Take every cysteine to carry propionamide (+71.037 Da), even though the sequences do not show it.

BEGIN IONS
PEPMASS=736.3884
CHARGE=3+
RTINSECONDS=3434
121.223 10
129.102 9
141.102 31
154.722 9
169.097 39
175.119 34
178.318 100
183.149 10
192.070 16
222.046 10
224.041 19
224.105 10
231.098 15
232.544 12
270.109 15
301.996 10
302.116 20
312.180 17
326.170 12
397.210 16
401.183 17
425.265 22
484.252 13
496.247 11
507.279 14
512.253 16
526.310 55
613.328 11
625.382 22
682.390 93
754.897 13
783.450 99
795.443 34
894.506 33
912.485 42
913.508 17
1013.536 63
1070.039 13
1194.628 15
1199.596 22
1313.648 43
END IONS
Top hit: APLN[+0.9840]WVLVNGETETGVTLHR (confidence 98%)
Modifications: deamidation on N4
Calculated mass: 2206.1382 Da
Mass error: +2.3 ppm
Matched intensity: 73%
Cleavages seen: 14 of 19
Residues the ladder does not order: A1-P2, L3-N4, W5-L7, G10-E11
Fragment assignments:
| m/z | ion |
|---|---|
| 141.10 | a2+ |
| 169.10 | b2+ |
| 175.12 | y1+ |
| 231.10 | int. ET |
| 302.12 | int. N[+0.9840]W |
| 312.18 | y2+ |
| 326.17 | int. PLN[+0.9840] |
| 397.21 | b4+ |
| 401.18 | int. N[+0.9840]WV |
| 425.27 | y3+ |
| 507.28 | y9++ |
| 512.25 | int. PLN[+0.9840]W |
| 526.31 | y4+ |
| 625.38 | y5+ |
| 682.39 | y6+ |
| 754.90 | y14-NH3++ |
| 783.45 | y7+ |
| 795.44 | b7+ |
| 894.51 | b8+ |
| 912.49 | y8+ |
| 1013.54 | y9+ |
| 1194.63 | b11+ |
| 1199.60 | y11+ |
| 1313.65 | y12+ |

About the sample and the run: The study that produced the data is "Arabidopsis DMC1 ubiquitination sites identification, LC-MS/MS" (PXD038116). Conditions of this sample: organism: Arabidopsis thaliana; material: recombinant DMC1 protein purified from Escherichia coli; treatment: in vitro ubiquitination assay. Protease: trypsin. Which instrument? Orbitrap Fusion Lumos.